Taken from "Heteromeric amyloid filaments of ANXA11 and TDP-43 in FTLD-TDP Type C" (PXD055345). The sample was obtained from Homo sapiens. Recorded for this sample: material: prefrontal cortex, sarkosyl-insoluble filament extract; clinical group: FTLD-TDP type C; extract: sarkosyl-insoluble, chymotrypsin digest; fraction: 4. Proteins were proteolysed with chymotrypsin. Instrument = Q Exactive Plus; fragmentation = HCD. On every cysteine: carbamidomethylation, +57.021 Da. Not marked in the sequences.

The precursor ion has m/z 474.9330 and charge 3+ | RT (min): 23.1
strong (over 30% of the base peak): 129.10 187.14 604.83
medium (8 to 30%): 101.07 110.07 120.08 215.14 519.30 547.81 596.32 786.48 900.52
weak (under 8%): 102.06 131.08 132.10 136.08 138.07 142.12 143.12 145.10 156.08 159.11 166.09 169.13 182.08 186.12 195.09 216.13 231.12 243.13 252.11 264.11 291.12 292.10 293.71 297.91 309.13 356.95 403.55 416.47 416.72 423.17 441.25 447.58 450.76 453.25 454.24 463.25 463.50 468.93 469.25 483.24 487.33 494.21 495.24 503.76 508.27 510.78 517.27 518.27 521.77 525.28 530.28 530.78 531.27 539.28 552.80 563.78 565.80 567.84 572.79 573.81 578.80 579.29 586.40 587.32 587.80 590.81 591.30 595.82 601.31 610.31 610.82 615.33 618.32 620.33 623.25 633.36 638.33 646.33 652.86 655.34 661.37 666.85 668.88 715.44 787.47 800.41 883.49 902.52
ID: TINGHNAEVRKAL
Match confidence: 99%
Modified residues: none | Calculated monoisotopic mass: 1421.7739 Da | Mass error: +2.3 ppm | Share of listed intensity explained: 57% | Backbone bonds with an ion: 10 of 12 | Protein: Heterogeneous nuclear ribonucleoproteins A2/B1 (HNRNPA2B1, P22626) | Position in protein: 176-188 | Protein's organism: Homo sapiens | Precursor neutral mass: 1421.777 Da
Ions assigned: Imm-E at 102.06 | Imm-H at 110.07 | y(1) at 132.10 | a(2) at 187.14 | internal-GH at 195.09 | b(2) at 215.14 | internal-HN at 252.11 | y(5)^2+ at 293.71 | internal-NGH at 309.13 | y(11)^3+ at 403.55 | internal-NGHN at 423.17 | y(12)^3+ at 441.25 | y(8)^2+ at 450.76 | precursor-H2O^3+ at 468.93 | y(4) at 487.33 | y(9)-NH3^2+ at 510.78 | y(9)^2+ at 519.30 | y(10)^2+ at 547.81 | y(5) at 586.40 | y(11)-H2O^2+ at 595.82 | y(11)-NH3^2+ at 596.32 | y(11)^2+ at 604.83 | y(12)-NH3^2+ at 652.86 | y(12)^2+ at 661.37 | y(6) at 715.44 | y(7) at 786.48 | y(8)-NH3 at 883.49 | y(8) at 900.52